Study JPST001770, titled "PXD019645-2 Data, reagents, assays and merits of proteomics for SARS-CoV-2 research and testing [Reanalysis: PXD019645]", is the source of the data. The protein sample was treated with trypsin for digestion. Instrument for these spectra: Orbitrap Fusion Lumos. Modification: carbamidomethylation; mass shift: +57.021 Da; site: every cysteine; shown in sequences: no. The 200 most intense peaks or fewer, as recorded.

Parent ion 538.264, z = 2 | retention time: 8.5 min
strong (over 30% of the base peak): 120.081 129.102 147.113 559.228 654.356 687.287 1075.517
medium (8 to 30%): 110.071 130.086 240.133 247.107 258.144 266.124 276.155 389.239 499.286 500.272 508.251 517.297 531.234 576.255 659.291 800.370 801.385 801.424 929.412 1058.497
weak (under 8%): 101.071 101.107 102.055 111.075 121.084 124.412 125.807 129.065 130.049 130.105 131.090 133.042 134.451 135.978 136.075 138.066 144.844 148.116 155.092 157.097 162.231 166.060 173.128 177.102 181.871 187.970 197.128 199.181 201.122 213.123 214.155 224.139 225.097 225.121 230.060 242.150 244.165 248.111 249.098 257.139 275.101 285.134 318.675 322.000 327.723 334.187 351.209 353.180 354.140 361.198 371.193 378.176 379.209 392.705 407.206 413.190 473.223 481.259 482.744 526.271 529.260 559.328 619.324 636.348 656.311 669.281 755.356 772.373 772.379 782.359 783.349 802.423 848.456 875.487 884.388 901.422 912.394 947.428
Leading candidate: (-17.03)-QYFHQLEK, probability 0.99
Molecular formula: C51H70N12O14
Matched intensity: 88%
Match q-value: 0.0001
Ion assignments:
101.071 → imm Q
101.107 → imm K
102.055 → imm E
110.071 → imm H
111.075 → imm H 13C
120.081 → imm F
121.084 → imm F 13C
129.102 → y(1)-H2O
130.086 → y(1)-NH3
130.105 → y(1)-H2O 13C
131.090 → y(1)-NH3 13C
136.075 → imm Y
147.113 → y(1)
148.116 → y(1) 13C
214.155 → int(QL-CO)
242.150 → int(QL)
247.107 → a(2)
248.111 → a(2) 13C
257.139 → int(FH-CO)
258.144 → y(2)-H2O
266.124 → int(HQ)
275.101 → b(2)
276.155 → y(2)
285.134 → int(FH)
318.675 → y(5)-H2O 2+
353.180 → int(QLE-H2O)
371.193 → int(QLE)
379.209 → int(HQL)
389.239 → y(3)
392.705 → y(6)-NH3 2+
413.190 → int(FHQ)
482.744 → y(7) 2+
499.286 → y(4)-H2O
500.272 → y(4)-NH3
508.251 → int(HQLE)
517.297 → y(4)
529.260 → precursor-H2O 2+
531.234 → a(4)
559.228 → b(4)
576.255 → int(YFHQ)
636.348 → y(5)-H2O
654.356 → y(5)
659.291 → a(5)
669.281 → b(5)-H2O
687.287 → b(5)
772.379 → a(6)
782.359 → b(6)-H2O
783.349 → b(6)-NH3
800.370 → b(6)
801.424 → y(6)
802.423 → y(6) 13C
901.422 → a(7)
912.394 → b(7)-NH3
929.412 → b(7)
1075.517 → precursor